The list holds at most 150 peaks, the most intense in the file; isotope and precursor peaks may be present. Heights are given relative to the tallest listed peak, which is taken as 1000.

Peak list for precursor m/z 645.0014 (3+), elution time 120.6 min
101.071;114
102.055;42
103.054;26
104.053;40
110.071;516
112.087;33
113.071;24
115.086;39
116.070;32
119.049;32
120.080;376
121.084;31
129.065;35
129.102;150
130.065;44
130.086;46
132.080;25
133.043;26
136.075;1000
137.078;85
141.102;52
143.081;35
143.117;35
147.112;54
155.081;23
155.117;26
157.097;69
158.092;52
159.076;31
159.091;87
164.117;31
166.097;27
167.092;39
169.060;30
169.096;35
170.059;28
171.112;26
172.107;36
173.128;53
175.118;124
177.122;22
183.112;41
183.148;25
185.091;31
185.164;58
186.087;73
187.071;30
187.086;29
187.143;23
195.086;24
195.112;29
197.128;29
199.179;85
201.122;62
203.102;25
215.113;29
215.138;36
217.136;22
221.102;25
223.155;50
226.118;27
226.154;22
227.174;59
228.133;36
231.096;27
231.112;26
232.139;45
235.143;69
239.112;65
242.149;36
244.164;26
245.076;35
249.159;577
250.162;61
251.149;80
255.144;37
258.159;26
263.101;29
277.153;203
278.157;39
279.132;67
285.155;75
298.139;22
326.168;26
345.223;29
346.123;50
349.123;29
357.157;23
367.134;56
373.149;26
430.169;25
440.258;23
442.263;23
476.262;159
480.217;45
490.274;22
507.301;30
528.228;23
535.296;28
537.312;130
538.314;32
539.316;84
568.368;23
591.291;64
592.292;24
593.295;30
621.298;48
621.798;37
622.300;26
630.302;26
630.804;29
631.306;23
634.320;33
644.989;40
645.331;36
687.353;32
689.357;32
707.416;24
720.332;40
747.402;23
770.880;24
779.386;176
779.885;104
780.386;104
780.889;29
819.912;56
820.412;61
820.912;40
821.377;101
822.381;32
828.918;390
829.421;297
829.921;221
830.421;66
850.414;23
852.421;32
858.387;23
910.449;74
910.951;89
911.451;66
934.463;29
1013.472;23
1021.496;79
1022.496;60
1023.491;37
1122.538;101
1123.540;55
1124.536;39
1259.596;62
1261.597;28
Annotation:
* 175.118 = y1 +R
* 232.139 = y2 +G
* 345.223 = y3 +L
* 476.262 = y4 +M
* 591.291 = y5 +D
* 720.332 = y6 +E
* 821.377 = y7 +T
* 934.463 = y8 +I
* 1021.496 = y9 +S
* 1122.538 = y10 +T
* 1259.596 = y11 +H
* 630.302 = y11²⁺
* 779.386 = y14²⁺ +GQL
* 828.918 = y15²⁺ +V
* 910.449 = y16²⁺ +Y
* 277.153 = b2 +LY
* 158.092 = y1-NH3
* 215.113 = y2-NH3
* 621.298 = y11-H2O²⁺
* 819.912 = y15-H2O²⁺
* 249.159 = a2
* 129.102 = internal VG-CO
* 143.117 = internal LG-CO
* 157.097 = internal VG
* 171.112 = internal LG
* 173.128 = internal SI-CO
* 183.112 = internal SI-H2O
* 186.087 = internal GQ
* 187.143 = internal IT-CO
* 197.128 = internal IT-H2O
* 201.122 = internal SI
* 203.102 = internal TE-CO
* 215.138 = internal IT
* 221.102 = internal HT-H2O
* 223.155 = internal LH-CO
* 231.096 = internal TE
* 239.112 = internal HT
* 242.149 = internal QL
* 245.076 = internal ED
* 251.149 = internal LH
* 285.155 = internal VGQ
* 346.123 = internal TED
* 101.071 = imm Q
* 102.055 = imm E
* 104.053 = imm M
* 110.071 = imm H
* 112.087 = imm R-NH3
* 136.075 = imm Y
* 137.078 = imm Y isotope
* 250.162 = a2 isotope
* 278.157 = b2 isotope
* 592.292 = y5 isotope
* 621.798 = y11-H2O²⁺ isotope
* 622.300 = y11-H2O²⁺ 2nd isotope
* 630.804 = y11²⁺ isotope
* 631.306 = y11²⁺ 2nd isotope
* 779.885 = y14²⁺ isotope
* 780.386 = y14²⁺ 2nd isotope
* 780.889 = y14²⁺ 3rd isotope
* 820.412 = y15-H2O²⁺ isotope
* 820.912 = y15-H2O²⁺ 2nd isotope
* 822.381 = y7 isotope
* 829.421 = y15²⁺ isotope
* 829.921 = y15²⁺ 2nd isotope
* 830.421 = y15²⁺ 3rd isotope
* 910.951 = y16²⁺ isotope
* 911.451 = y16²⁺ 2nd isotope
* 1022.496 = y9 isotope
* 1023.491 = y9 2nd isotope
* 1123.540 = y10 isotope
* 1124.536 = y10 2nd isotope
ID: LYVGQLHTSITEDMLGR (99%)
Calculated monoisotopic mass: 1931.9775 Da | Error: +2.5 ppm | Share of listed intensity explained: 69% | Bonds covered: 14 of 16 | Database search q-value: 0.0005 | Stretches of unproven order: G4-L6

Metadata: The sample was sourced from Brugia malayi. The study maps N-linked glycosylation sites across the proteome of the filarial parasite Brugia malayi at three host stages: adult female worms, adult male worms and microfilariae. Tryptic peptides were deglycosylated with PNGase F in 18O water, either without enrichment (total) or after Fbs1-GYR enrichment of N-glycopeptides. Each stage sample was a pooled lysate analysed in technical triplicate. Recorded for this sample: material: microfilariae; time: microfilariae; treatment: PNGase F deglycosylation in 18O water; extract: total tryptic peptides (no enrichment). Proteins were cut into peptides with trypsin. Instrument used: Q Exactive. Fragmentation used: HCD.